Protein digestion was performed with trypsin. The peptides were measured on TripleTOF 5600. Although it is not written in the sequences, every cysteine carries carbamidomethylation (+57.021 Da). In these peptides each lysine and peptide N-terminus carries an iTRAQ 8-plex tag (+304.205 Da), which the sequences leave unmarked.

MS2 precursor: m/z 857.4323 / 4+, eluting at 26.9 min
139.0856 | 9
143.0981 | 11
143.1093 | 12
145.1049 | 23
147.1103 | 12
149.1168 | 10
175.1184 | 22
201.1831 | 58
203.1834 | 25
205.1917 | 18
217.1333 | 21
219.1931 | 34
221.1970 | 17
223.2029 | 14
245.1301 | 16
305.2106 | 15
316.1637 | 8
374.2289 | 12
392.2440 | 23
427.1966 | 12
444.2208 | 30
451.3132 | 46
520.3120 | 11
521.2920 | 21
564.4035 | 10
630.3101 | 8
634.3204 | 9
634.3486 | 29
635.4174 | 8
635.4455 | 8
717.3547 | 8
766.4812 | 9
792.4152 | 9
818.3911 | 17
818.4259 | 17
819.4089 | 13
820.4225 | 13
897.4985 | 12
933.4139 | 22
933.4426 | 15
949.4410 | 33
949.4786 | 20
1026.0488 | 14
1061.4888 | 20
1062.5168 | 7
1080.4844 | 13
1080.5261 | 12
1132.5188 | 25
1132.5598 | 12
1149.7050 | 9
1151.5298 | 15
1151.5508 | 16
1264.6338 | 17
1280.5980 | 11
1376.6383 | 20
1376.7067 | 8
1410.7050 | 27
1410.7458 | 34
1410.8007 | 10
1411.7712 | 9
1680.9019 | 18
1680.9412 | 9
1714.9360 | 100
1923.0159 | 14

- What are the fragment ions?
  444.22: y_4, 1132.52: y_11, 392.24: b_1, 933.41: y_9, 175.12: y_1, 521.29: b_2, 1376.64: y_13, 1061.49: y_10, 1680.90: b_10, 818.39: y_8, 305.21: tag ion, 1026.05: b_13^2+, 1923.02: b_12, 427.20: y_4-NH3, 897.50: b_11^2+, 1149.71: b_5, 630.31: y_6, 717.35: y_7, 316.16: PFA internal

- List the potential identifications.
  SEPVKEEGSELEQPFAQDTSSVGPDR
ID confidence: very high, 99%
Other contenders: none in contention

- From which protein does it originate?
  Scaffold attachment factor B2 (SAFB2, A0ABI7ZP83), residues 329 to 354; the same sequence is also encoded elsewhere (other genes: 1).